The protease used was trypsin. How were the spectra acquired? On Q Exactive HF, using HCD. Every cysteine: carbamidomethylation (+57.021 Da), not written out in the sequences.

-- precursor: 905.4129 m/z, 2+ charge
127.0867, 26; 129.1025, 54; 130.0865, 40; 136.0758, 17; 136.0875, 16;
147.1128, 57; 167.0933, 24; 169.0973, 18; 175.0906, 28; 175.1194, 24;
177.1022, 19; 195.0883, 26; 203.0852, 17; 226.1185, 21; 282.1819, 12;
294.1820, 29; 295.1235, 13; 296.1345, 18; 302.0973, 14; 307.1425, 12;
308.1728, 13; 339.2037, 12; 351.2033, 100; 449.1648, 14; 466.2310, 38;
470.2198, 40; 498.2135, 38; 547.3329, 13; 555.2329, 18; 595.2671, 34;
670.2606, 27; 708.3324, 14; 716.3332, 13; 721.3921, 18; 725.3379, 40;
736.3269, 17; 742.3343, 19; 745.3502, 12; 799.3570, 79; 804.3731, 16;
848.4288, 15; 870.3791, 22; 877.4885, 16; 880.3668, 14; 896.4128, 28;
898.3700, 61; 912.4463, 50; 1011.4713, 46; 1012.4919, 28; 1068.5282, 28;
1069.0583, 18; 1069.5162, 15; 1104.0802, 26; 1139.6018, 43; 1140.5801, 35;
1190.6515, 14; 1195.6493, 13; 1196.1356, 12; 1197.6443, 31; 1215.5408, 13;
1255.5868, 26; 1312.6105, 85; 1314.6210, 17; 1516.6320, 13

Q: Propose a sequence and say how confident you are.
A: AMTGHGDEVIGFEDGFK
Reliability: 0.99

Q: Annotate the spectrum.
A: 351.2033 y3+ | 1312.6105 y12+ | 799.3570 y7+ | 898.3700 b9+ | 147.1128 y1+ | 129.1025 y1-H2O+ | 912.4463 y8+ | 1011.4713 b10+ | 470.2198 a5+ | 130.0865 y1-NH3+ | 725.3379 y13++ | 498.2135 b5+ | 466.2310 y4+ | 595.2671 y5+ | 294.1820 y2+ | 175.0906 a2+ | 896.4128 p-H2O++ | 670.2606 b7+ | 195.0883 GH internal | 1255.5868 y11+ | 167.0933 GH-CO internal | 870.3791 a9+ | 742.3343 y6+ | 555.2329 b6+ | 296.1345 TGH internal | 203.0852 b2+ | 804.3731 y15++ | 880.3668 b9-H2O+ | 449.1648 GFED internal | 302.0973 GDE internal | 1215.5408 b12+ | 1516.6320 b15+ | 716.3332 y13-H2O++

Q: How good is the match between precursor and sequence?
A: The mass error is +4.0 ppm, as the calculated m/z is 905.4093.

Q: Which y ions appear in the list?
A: y1, y2, y3, y4, y5, y6, y7, y8, y11, y12, y13 and y15.

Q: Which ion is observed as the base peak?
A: m/z 351.2033 is y3+: the last 3 residues (GFK), charge 1+.

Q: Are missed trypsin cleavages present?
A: None.